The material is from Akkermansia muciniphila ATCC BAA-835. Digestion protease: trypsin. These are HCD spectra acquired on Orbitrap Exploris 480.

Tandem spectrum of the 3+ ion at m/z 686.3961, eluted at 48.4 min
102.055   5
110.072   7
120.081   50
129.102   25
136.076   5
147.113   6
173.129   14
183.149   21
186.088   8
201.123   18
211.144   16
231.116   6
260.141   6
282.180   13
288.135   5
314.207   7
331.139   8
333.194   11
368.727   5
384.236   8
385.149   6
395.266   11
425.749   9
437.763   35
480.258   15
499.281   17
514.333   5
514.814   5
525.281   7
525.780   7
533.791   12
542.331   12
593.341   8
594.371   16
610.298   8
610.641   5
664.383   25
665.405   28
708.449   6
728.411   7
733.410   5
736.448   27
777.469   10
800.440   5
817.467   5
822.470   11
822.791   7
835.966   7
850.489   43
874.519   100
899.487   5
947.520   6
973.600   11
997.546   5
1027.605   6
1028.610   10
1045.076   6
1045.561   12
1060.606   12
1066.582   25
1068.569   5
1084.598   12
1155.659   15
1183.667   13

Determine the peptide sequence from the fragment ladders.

The precursor ion (m/z 686.3961, charge 3+) has a neutral mass of 2056.166 Da.

With water plus a proton (19.018) as the starting point, the y ladder from the C-terminus reads:
y1 147.113: +128.095 = K
y2 333.194: +186.081 = W
y3 480.258: +147.064 = F
y4 593.341: +113.083 = L/I
y5 664.383: +71.042 = A
y6 777.469: +113.086 = L/I
y7 874.519: +97.050 = P
y8 973.600: +99.081 = V
From the final y ion to the full peptide (MH+): 1083.57 = an unread stretch

Reading from the N-terminal end, the b series starts at a proton (1.007):
b ion 384.236: +383.229 = an unread stretch
b ion 594.371: +210.135 = perhaps L/I + P (order unknown)
b ion 665.405: +71.034 = A
b ion 736.448: +71.043 = A
b ion 850.489: +114.041 = N
b ion 997.546: +147.057 = F
b ion 1084.598: +87.052 = S
b ion 1183.667: +99.069 = V

Combined: {383.229}{210.135}AANFSVPLALFWK. These steps give only the mass of each gap. L is written for L/I.

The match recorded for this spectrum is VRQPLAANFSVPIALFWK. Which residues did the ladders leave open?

- VRQ: calculated 383.228, observed 383.229
- PL: calculated 210.137, observed 210.135
Its calculated mass is 2056.162 Da, and the precursor gives 2056.166.

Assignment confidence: very high
What each peak is:
b2-NH3^2	120.081
y1-H2O	129.102
y1	147.113
int(PL-CO)	183.149
int(AN)	186.088
int(PL)	211.144
int(PLA)	282.180
y2	333.194
b7^2	368.727
b3	384.236
int(PIAL)	395.266
b8^2	425.749
y7^2	437.763
y3	480.258
b9^2	499.281
b10-H2O^2	533.791
int(PIALF)	542.331
y4	593.341
b5	594.371
y5	664.383
b6	665.405
a7	708.449
int(PIALFW)	728.411
b7	736.448
y6	777.469
b8	850.489
y7	874.519
b17-NH3^2	947.520
y8	973.600
b9	997.546
y9	1060.606
b10-H2O	1066.582
b10	1084.598
a11	1155.659
b11	1183.667